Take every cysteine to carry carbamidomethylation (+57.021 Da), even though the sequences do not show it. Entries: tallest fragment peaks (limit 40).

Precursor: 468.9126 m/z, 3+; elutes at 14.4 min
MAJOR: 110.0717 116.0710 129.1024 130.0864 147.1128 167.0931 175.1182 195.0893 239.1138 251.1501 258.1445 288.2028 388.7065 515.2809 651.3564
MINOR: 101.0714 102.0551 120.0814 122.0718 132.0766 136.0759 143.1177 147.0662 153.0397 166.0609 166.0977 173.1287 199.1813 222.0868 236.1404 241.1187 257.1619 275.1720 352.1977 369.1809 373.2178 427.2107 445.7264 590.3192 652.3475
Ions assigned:
imm Q 101.0714
imm H 110.0717
y1-H2O 129.1024
y1-NH3 130.0864
y1 147.1128
b2 239.1138
int(PE[Methyl]) 241.1187
int(HL) 251.1501
y2-H2O 257.1619
y4 2+ 258.1445
y2 275.1720
b3 352.1977
b7 2+ 388.7065
y7 2+ 427.2107
b8 2+ 445.7264
y4 515.2809
y11 2+ 652.3475
Possible sequences:
1. THLSLSHNPE[Methyl]QK - very likely
Mods: methylation on E10; Monoisotopic mass: 1403.7157 Da; Residues the ladder does not order: S4-L5, S6-H7, P9-E10

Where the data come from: The sample originates from Homo sapiens. Recorded for this sample: strain: 5-8F nasopharyngeal carcinoma cell line; material: cell lysate; health: nasopharyngeal carcinoma; extract: anti-EphA2 co-immunoprecipitate, SDS-PAGE in-gel tryptic digest. Proteins were cut into peptides with trypsin. Instrument: Q Exactive (fragmentation by HCD).